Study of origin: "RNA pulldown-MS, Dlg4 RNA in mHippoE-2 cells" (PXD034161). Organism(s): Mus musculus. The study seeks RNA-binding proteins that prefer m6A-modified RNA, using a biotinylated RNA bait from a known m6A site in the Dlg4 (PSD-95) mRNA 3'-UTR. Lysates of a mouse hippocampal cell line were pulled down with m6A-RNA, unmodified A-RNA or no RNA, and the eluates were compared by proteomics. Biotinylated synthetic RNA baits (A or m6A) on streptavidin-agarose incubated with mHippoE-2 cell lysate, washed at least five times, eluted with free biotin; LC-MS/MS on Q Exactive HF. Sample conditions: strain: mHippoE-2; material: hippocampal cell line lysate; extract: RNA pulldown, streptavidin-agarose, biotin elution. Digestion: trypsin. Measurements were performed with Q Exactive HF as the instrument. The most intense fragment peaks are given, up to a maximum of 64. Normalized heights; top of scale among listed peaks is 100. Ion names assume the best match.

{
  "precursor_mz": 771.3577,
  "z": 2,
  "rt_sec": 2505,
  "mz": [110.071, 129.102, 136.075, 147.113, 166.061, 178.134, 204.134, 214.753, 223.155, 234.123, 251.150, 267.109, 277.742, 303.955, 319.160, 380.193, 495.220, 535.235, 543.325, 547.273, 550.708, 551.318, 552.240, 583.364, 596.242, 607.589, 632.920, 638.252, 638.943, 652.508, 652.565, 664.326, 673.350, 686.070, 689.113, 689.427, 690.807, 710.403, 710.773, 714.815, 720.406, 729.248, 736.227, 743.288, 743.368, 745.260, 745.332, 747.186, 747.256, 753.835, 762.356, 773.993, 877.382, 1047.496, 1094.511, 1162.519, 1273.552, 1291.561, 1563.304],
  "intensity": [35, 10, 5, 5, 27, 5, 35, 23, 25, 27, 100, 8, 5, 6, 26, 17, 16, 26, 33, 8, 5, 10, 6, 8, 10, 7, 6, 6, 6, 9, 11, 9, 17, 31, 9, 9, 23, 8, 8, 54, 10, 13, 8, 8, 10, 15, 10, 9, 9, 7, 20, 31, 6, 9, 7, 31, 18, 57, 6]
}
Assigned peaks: b2 at 251.15, y12 at 1291.56, y13++ at 714.82, y2 at 204.13, immonium H at 110.07, y11 at 1162.52, y5 at 535.24, y3 at 319.16, a2 at 223.16, y7 at 762.36, y12-H2O at 1273.55, b3 at 380.19, b4 at 495.22, y7-NH3 at 745.33, y1-H2O at 129.10, y10 at 1047.50, int HE at 267.11, b10 at 1094.51, b5 at 552.24, y8 at 877.38, y1 at 147.11
Putative peptide: LHEDGIDNLSEDGK (secure)
Modifications: none
Elemental formula: C63H100N18O27
Theoretical neutral mass: 1540.7005 Da
Explained intensity: 53%
Measured neutral mass: 1540.701 Da